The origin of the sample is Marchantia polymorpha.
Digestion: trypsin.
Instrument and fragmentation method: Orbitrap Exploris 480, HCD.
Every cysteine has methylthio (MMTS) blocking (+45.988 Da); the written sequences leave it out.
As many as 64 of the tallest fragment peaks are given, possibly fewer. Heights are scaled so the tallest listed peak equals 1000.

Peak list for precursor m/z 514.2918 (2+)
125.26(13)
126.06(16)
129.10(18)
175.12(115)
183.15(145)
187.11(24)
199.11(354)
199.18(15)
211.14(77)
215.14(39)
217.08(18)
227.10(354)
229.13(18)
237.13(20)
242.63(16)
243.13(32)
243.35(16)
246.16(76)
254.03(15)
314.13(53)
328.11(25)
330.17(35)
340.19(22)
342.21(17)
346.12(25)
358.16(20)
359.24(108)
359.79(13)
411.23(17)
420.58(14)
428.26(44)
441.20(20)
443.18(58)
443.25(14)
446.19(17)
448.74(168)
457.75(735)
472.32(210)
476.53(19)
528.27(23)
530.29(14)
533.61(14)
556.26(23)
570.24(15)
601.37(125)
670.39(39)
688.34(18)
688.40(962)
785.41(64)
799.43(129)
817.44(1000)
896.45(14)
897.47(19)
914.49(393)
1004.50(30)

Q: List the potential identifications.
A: LPESEILAR
Est. probability: 99%

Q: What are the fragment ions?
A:
mz,ion
175.12,y1
183.15,a2
199.11,internal PE-28
211.14,b2
215.14,internal EI-28
217.08,internal ES
227.10,internal PE
229.13,y2-17
243.13,internal EI
246.16,y2
314.13,internal PES
328.11,internal ESE-18
330.17,internal SEI
340.19,b3
342.21,y3-17
346.12,internal ESE
359.24,y3
443.18,internal PESE
443.25,internal SEIL
448.74,y8-18(2+)
457.75,y8(2+)
472.32,y4
528.27,a5
556.26,b5
601.37,y5
670.39,y6-18
688.40,y6
799.43,y7-18
817.44,y7
897.47,y8-17
914.49,y8

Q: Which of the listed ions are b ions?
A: b2, b3 and b5.

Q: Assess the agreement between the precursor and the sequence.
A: The calculated m/z is 514.2928, so the error is -1.9 ppm.

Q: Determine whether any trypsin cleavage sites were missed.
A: None were missed.

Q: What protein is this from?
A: Cytochrome b-c1 complex subunit 7 (AXG93_939s1360, A0A176VP82), residues 105 to 113 (other genes whose proteins hold it: 1).